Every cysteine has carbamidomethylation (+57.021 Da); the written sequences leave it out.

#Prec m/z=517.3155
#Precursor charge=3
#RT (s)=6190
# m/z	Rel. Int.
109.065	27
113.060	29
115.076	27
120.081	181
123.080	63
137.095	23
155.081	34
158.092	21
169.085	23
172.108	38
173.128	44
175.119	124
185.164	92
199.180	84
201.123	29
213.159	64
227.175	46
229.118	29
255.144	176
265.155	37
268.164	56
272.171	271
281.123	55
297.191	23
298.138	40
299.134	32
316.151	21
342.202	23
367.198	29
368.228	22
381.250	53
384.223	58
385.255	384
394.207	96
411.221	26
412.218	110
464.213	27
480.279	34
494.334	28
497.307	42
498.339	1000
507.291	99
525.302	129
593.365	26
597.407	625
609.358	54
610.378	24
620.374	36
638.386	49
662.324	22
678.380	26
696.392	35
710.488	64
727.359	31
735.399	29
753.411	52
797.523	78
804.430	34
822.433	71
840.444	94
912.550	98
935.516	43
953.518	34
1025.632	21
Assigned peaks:
y1	175.119
y2	272.171
y3	385.255
y4	498.339
y5	597.407
y6	710.488
y7	797.523
y8	912.550
y9	1025.632
b4	299.134
b5	412.218
b6	525.302
b7	638.386
b8	753.411
b9	840.444
y1-NH3	158.092
y2-NH3	255.144
y3-NH3	368.228
b4-H2O	281.123
b5-H2O	394.207
b6-H2O	507.291
b7-H2O	620.374
b8-H2O	735.399
b9-H2O	822.433
b10-H2O	935.516
a5	384.223
a6	497.307
internal GP	155.081
internal SL-CO	173.128
internal LV-CO	185.164
internal LL-CO	199.180
internal SL	201.123
internal LV	213.159
internal LL	227.175
internal ID	229.118
internal PGL	268.164
internal IDS-H2O	298.138
internal IDS	316.151
internal LID	342.202
internal PGLL	381.250
internal PGLLI	494.334
internal PGLLID	609.358
Peptide candidates:
- SGPGLLIDSLVLLPR 99%
Modified residues: none | Monoisotopic mass: 1548.9239 Da | Explained intensity: 85% | From protein: Laminin subunit beta-2 (LAMB2, P55268) | Position in protein: 709-723 | Observed mass: 1548.925 Da | Residues whose order the peaks leave open: S1-G4

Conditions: The sample originates from Homo sapiens. Experimental condition: material: lung tissue; clinical group: adjacent non-malignant lung tissue; method: nanoLC-MS/MS, Q Exactive Plus, data-dependent, label-free. Fragmentation used: HCD.